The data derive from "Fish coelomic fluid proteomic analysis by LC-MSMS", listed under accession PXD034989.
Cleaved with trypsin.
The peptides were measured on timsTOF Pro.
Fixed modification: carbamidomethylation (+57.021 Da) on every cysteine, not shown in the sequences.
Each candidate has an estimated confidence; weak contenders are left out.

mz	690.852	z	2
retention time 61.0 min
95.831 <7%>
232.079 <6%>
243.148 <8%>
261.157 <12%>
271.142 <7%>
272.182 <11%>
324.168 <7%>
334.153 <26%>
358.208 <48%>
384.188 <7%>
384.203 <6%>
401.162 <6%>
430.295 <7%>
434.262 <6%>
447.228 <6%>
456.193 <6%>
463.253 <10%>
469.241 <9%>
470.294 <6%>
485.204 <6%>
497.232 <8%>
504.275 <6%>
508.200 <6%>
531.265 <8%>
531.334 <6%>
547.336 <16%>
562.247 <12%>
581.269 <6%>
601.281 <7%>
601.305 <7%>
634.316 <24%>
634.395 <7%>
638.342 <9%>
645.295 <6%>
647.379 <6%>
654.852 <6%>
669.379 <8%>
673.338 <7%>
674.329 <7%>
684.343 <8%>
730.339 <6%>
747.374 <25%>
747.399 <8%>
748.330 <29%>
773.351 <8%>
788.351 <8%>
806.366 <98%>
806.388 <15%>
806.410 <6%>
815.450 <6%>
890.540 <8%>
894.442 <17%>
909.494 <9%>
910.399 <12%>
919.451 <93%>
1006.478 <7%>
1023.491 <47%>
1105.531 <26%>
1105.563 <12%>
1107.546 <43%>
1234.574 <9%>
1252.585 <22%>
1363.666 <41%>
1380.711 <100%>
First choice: KFWIGDFEPNK, 0.99
Calculated monoisotopic mass: 1379.6874 Da; Bond coverage: 9 of 10; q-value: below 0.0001; From protein: Beta-2-glycoprotein 1 (APOH, A0A674BMF0); Order taken from the database: G5-D6
Fragment ions:
ion	m/z
y2	261.157
int(FW)	334.153
y3	358.208
a3	434.262
y4-H2O	469.241
y5	634.316
b6	747.374
y7-H2O	788.351
y7	806.366
b7	894.442
y8	919.451
b8-NH3	1006.478
b8	1023.491
y9	1105.531
b10	1234.574
y10	1252.585